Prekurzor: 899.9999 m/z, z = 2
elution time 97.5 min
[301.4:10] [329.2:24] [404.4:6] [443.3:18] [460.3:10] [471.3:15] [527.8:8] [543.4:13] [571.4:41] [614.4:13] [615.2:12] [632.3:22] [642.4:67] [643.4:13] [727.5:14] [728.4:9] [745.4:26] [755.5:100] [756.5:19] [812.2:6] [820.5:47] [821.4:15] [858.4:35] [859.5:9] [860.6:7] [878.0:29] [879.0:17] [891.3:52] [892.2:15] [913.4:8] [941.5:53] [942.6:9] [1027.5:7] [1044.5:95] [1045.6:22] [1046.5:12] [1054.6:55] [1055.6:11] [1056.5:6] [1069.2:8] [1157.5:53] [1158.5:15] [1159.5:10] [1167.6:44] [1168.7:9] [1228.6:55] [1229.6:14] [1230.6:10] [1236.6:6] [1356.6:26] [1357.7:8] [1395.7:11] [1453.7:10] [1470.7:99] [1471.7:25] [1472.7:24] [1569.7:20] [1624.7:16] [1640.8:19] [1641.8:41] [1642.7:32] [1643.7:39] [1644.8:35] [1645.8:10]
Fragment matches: 404.4 y4; 632.3 y5; 745.4 y6; 858.4 y7; 1044.5 y8; 1157.5 y9; 1228.6 y10; 1356.6 y11; 1470.7 y12; 329.2 b1; 443.3 b2; 571.4 b3; 642.4 b4; 755.5 b5; 941.5 b6; 1054.6 b7; 1167.6 b8; 1395.7 b9; 1624.7 b12; 1027.5 y8-NH3; 1453.7 y12-NH3; 543.4 a3; 614.4 a4; 727.5 a5; 891.3 precursor-H2O^2; 643.4 b4 13C; 756.5 b5 13C; 859.5 y7 13C; 942.6 b6 13C; 1045.6 y8 13C; 1055.6 b7 13C; 1158.5 y9 13C; 1168.7 b8 13C; 1229.6 y10 13C; 1357.7 y11 13C; 1471.7 y12 13C
Assignment: (tmt)-VNQAIWLLC(nem)TGAR, high
Elemental formula: C78[13C]4H132N21[15N]O21S | Precursor error: +5.0 ppm | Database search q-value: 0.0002 | Protein's organism: Mus musculus | Observed mass: 1797.985 Da | Residues whose order the peaks leave open: T10-A12

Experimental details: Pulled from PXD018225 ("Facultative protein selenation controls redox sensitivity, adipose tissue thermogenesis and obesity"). organism=Mus musculus. Proteins were subjected to digestion with trypsin. The instrument in this experiment was LTQ Orbitrap Velos; ions were fragmented by CID. Fragment tolerance: 0.5 m/z.